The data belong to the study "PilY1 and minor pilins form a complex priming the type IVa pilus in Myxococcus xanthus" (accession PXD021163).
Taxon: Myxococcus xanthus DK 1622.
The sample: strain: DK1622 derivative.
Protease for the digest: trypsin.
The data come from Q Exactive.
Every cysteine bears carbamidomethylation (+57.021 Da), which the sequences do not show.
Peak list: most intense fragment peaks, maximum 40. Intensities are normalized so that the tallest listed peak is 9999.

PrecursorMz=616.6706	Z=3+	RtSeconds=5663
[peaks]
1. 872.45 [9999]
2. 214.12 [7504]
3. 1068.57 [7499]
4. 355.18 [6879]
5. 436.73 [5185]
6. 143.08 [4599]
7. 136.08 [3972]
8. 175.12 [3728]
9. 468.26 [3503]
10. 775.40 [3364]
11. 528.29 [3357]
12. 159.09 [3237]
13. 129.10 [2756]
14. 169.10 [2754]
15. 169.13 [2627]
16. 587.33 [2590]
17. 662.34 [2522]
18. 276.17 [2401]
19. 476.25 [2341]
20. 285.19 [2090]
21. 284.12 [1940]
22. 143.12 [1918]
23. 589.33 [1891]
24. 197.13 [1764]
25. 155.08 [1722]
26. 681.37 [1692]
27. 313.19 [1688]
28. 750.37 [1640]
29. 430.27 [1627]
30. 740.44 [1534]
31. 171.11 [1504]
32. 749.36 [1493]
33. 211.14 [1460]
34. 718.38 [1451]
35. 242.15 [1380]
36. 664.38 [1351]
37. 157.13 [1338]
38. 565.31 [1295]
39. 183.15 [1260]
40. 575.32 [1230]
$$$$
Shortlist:
1. AAAVPAWLPVPGELAETR [near certain]
Modifications: none | Elemental formula: C85H134N22O24 | Precursor mass error: -2.3 ppm | Intensity explained: 77% | Bond coverage: 11 of 17 | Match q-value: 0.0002 | Protein: Uncharacterized protein (MXAN_1149, Q1DD64) | Protein's organism: Myxococcus xanthus | Stretches of unproven order: P5-L8, P9-V10, A15-E16
Fragment annotation: 872.45 y8, 214.12 b3, 1068.57 y10, 355.18 int(PAW), 436.73 y8++, 143.08 b2, 175.12 y1, 468.26 int(PAWL), 775.40 y7, 159.09 immonium W, 169.10 int(PA), 169.13 int(VP-CO), 276.17 y2, 476.25 y4, 285.19 a4, 284.12 int(PGE), 143.12 int(AV-CO), 589.33 y5, 197.13 int(VP), 155.08 int(PG), 313.19 b4, 171.11 int(AV), 211.14 int(LP), 718.38 y6, 242.15 int(AAV), 664.38 int(PAWLPV), 565.31 int(PAWLP), 183.15 int(LP-CO)